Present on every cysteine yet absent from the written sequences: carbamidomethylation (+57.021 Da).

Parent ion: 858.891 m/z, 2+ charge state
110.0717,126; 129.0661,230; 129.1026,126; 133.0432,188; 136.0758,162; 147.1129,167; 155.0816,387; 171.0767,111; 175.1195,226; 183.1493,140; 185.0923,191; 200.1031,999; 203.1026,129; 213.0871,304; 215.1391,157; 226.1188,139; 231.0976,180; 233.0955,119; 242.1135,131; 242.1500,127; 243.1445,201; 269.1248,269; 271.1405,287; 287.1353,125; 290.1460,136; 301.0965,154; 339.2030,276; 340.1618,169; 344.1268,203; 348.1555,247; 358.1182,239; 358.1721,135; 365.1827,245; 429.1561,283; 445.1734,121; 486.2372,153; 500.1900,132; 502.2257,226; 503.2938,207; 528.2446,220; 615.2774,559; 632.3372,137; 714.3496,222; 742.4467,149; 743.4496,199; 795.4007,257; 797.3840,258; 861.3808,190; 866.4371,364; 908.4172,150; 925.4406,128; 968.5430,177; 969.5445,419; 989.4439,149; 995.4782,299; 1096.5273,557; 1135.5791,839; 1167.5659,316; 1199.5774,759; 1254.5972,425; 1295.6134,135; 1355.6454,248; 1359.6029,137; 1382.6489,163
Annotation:
175.1195	y1
503.2938	y5
632.3372	y6
795.4007	y7
866.4371	y8
995.4782	y9
1096.5273	y10
1167.5659	y11
1254.5972	y12
1355.6454	y13
231.0976	b2
213.0871	b2-H2O
344.1268	b3-H2O
445.1734	b4-H2O
203.1026	a2
242.1500	int. AAV
136.0758	immonium Y
Top hit: ETMTSATEAYEAAVSR
P(correct): 99%
Also possible: -
Elemental formula: C70H113N19O29S | Explained intensity: 27% | Taxon: Spodoptera frugiperda

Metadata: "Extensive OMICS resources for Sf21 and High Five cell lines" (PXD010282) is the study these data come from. Species listed for the study: Spodoptera frugiperda and Trichoplusia ni. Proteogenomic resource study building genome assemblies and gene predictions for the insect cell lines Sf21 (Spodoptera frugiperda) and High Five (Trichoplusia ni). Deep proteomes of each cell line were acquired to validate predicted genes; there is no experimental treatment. Sample conditions: strain: Sf21; material: cells; extract: tryptic peptides, high pH reversed-phase prefractionated; method: MaxQuant Andromeda peak list, HCD FTMS. Proteins were digested with trypsin. Fragment peaks have been charge-reduced to 1+ wherever their charge could be determined.